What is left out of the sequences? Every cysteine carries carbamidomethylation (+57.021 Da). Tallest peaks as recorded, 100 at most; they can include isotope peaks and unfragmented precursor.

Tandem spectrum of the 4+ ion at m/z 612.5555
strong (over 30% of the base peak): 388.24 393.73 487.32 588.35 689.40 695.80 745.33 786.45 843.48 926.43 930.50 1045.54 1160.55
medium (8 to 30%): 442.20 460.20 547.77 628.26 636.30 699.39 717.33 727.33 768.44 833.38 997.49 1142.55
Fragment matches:
588.35,y5
689.40,y6
786.45,y7
393.73,y7++
843.48,y8
930.50,y9
1045.54,y10
1160.55,y11
460.20,b5
745.33,b8
768.44,y7-H2O
1142.55,y11-H2O
636.30,y12-NH3++
442.20,b5-H2O
628.26,b7-H2O
727.33,b8-H2O
Match: GTSDVEGVVTLTQDDSGPTTVNVR, probability 0.90
Molecular formula: C100H167N29O42 | Theoretical neutral mass: 2446.1823 Da | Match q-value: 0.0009 | Observed mass: 2446.193 Da | Order not shown by the fragments: G1-V5, E6-V8, V9-Q13, T20-R24

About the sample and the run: The analysed material came from Arabidopsis thaliana. Sample details: strain: Col-0; time: 2.5 weeks growth; medium: soil, 16 hour photoperiod. Digest: trypsin. Mass spectrometer: Q Exactive.